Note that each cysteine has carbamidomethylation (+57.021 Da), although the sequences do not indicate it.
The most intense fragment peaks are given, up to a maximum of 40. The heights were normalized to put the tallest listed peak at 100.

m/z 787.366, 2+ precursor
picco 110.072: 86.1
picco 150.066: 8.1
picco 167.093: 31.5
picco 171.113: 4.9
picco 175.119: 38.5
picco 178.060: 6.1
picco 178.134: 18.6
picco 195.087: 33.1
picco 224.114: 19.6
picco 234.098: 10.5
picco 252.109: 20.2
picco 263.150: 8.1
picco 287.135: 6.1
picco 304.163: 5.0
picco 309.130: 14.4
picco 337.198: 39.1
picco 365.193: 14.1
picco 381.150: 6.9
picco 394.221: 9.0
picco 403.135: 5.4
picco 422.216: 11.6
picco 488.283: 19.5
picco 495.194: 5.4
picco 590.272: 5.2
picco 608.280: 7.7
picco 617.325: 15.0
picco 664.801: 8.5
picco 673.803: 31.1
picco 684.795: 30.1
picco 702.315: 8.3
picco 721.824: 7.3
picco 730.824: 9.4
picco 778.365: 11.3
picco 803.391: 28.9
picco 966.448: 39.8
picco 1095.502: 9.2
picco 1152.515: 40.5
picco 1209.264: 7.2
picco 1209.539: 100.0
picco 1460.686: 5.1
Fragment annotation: {"y1": 175.119, "y2": 304.163, "y4": 488.283, "y5": 617.325, "y7": 803.391, "y8": 966.448, "y9": 1095.502, "y10": 1152.515, "y11": 1209.539, "y12++": 673.803, "y13++": 702.315, "y14++": 730.824, "b2": 171.113, "b4": 365.193, "b5": 422.216, "b7": 608.280, "y2-NH3": 287.135, "y12-H2O++": 664.801, "y14-H2O++": 721.824, "b7-H2O": 590.272, "a4": 337.198, "a5": 394.221, "precursor-H2O++": 778.365, "int. GH-CO": 167.093, "int. GH": 195.087, "int. GGH": 252.109, "int. GGHG": 309.130, "int. HGGE": 381.150, "Imm-H": 110.072}
Top hit: IGGHGGEYGEEALQ[Deamidated]R
Est. probability: 99%
Modifications: deamidation on Q14; Molecular formula: C66H100N20O25; Matched intensity: 84%; Backbone bonds with an ion: 12 of 14

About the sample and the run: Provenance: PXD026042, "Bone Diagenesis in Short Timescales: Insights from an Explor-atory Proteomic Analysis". Sample origin: Rattus rattus. Sample conditions: material: limb bone; extract: acid-insoluble guanidine hydrochloride extract. The peptides result from digestion with trypsin. Acquired on Q Exactive HF.